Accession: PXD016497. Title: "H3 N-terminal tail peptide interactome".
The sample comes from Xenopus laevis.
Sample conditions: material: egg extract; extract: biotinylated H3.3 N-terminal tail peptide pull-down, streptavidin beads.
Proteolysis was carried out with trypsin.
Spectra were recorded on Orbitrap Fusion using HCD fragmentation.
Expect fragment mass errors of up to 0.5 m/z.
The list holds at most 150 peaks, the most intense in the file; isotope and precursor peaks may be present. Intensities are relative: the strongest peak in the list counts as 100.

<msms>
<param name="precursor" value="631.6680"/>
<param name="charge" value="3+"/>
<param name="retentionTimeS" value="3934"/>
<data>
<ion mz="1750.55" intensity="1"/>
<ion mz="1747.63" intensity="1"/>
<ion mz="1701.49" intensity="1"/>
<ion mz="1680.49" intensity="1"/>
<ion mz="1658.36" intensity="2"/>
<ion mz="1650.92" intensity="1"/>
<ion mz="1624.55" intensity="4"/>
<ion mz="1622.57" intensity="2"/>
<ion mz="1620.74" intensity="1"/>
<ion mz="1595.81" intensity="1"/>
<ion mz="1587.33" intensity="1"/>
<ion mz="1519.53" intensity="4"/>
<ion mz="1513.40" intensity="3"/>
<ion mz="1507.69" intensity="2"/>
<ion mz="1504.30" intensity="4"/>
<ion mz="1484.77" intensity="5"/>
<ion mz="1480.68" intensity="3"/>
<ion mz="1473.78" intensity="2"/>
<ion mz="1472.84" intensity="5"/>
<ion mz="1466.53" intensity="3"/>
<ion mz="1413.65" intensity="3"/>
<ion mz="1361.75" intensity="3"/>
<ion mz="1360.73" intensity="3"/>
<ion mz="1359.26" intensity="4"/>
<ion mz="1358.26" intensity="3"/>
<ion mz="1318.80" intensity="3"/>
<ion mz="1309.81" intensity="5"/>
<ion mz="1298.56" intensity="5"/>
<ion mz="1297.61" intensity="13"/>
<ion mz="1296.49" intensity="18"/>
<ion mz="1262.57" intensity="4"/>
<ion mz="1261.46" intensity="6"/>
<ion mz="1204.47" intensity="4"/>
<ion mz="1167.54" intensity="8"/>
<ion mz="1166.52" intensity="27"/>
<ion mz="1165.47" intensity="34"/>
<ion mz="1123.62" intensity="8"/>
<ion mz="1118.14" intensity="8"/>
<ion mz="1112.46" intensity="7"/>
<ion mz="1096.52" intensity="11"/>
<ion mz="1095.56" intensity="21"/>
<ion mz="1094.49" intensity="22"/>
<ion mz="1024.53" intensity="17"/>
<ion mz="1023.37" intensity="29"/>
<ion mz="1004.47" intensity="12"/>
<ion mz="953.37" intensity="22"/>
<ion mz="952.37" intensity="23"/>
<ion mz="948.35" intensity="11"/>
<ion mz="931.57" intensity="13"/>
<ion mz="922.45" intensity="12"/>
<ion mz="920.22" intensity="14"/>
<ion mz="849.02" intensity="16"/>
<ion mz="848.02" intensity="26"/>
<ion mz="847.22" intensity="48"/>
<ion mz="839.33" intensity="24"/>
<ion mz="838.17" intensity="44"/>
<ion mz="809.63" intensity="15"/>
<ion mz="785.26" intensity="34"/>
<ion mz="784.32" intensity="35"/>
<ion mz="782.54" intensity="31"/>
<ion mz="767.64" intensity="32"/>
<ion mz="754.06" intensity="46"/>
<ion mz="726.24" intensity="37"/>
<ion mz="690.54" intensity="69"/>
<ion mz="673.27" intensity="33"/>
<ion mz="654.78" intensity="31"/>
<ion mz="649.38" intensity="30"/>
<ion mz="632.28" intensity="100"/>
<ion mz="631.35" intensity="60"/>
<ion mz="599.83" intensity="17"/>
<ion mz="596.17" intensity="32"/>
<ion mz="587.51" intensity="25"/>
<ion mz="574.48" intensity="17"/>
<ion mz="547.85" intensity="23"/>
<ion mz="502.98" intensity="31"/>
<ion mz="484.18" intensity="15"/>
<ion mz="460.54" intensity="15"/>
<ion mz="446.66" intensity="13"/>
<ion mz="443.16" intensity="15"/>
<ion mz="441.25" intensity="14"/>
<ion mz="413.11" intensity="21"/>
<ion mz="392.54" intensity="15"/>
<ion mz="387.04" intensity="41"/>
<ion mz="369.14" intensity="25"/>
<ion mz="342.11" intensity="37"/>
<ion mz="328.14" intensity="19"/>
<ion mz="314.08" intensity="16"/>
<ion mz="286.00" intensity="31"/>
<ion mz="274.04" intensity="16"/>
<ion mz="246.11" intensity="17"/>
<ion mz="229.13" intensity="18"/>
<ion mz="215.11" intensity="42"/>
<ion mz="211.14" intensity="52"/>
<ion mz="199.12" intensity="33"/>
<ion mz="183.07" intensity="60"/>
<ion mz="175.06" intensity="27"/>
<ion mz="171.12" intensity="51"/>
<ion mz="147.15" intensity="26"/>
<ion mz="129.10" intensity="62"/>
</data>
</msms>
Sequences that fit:
1. GDITPLMAAANGGHVEIVK [very high]
Mods: none
Chemical formula: C82H137N23O26S
Intensity explained: 31%
Bond coverage: 14 of 18
Fragment ions: y1 = 147.15; y2-17 = 229.13; y2 = 246.11; b3 = 286.00; y10^3+ or y3-17 = 342.11; b4 = 387.04; b5 = 484.18; y15^3+ = 502.98; y11^2+ = 547.85; y17^3+ or y12-18^2+ = 574.48; y5 = 587.51; y15^2+ = 754.06; b16^2+ = 767.64; y8 = 838.17; y8 isotope = 839.33; y9 = 952.37; y10 = 1023.37; y10 isotope = 1024.53; y11 = 1094.49; b12 = 1112.46; y12 = 1165.47; y12 isotope = 1166.52; y13 = 1296.49; y13 isotope = 1297.61